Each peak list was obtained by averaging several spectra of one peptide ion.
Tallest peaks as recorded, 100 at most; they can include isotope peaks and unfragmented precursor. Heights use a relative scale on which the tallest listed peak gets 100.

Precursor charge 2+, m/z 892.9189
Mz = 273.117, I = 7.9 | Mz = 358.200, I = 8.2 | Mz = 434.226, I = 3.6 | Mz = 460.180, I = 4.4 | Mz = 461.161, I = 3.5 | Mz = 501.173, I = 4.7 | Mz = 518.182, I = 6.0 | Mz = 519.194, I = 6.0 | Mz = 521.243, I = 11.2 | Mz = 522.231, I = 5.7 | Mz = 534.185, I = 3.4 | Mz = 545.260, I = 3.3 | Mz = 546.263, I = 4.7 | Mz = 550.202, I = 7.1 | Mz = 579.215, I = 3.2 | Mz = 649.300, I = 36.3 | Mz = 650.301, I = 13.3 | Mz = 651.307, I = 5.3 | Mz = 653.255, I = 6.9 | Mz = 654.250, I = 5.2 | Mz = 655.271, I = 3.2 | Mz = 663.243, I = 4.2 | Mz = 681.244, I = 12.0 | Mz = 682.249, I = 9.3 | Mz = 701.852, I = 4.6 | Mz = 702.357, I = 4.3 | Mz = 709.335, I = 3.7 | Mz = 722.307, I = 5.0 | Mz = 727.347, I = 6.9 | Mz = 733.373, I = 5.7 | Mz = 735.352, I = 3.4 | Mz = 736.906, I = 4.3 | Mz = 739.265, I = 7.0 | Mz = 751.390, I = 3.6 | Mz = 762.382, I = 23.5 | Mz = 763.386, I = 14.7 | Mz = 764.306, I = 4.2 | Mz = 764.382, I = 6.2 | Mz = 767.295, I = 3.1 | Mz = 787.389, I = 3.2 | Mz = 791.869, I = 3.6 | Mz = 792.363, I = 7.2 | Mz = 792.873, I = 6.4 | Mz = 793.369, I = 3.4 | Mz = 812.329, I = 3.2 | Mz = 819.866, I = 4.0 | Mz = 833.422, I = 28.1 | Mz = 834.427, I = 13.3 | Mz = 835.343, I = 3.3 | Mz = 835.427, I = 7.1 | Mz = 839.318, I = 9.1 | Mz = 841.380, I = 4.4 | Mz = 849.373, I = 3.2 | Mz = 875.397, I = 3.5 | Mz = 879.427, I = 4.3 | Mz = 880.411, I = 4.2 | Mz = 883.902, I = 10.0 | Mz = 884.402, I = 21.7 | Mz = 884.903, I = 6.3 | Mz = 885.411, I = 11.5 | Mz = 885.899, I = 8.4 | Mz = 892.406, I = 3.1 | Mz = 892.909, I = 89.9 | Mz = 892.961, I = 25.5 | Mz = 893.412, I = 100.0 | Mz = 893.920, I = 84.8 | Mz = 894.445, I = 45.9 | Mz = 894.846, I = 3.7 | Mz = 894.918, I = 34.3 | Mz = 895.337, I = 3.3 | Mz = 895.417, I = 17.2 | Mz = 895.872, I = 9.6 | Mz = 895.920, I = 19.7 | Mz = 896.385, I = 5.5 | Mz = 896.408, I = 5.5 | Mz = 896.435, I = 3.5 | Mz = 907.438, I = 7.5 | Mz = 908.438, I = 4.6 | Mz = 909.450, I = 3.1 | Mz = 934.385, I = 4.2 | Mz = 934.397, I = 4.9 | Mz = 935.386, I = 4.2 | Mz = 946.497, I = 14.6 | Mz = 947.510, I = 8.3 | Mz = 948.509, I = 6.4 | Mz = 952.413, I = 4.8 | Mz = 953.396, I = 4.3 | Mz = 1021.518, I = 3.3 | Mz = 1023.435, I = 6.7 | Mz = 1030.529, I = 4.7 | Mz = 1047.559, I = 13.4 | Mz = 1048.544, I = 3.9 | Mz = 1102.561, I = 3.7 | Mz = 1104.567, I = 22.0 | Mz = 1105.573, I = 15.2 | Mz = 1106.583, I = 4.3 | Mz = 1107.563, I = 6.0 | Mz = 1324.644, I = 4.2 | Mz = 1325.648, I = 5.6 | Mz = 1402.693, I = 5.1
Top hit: AMEEGYGTLAIQSMQR
Certainty: almost certain
Also possible: none
Theoretical neutral mass: 1783.8233 Da
Peak assignments: b4 461.161, b5 518.182, y4 521.243, y5 649.300, y5 isotope 650.301, y5 2nd isotope 651.307, a6 653.255, a6 isotope 654.250, b6-H2O 663.243, b6 681.244, b6 isotope 682.249, y13(2+) 727.347, y6 762.382, y6 isotope 763.386, y6 2nd isotope 764.382, y14(2+) 791.869, y7 833.422, y7 isotope 834.427, y7 2nd isotope 835.427, b8 839.318, p-H2O(2+) 883.902, p-NH3(2+) 884.402, p-NH3(2+) isotope 884.903, p-NH3(2+) 2nd isotope 885.411, p-NH3(2+) 3rd isotope 885.899, p(2+) 892.909, p(2+) isotope 893.412, p(2+) 2nd isotope 893.920, b9-H2O 934.397, b9-H2O isotope 935.386, y8 946.497, y8 isotope 947.510, y8 2nd isotope 948.509, b9 952.413, b10 1023.435, y9-NH3 1030.529, y9 1047.559, y10 1104.567, y10 isotope 1105.573, y10 2nd isotope 1106.583, y12 1324.644, y12 isotope 1325.648

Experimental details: Material from Zea mays was analysed. The data were collected using CID fragmentation.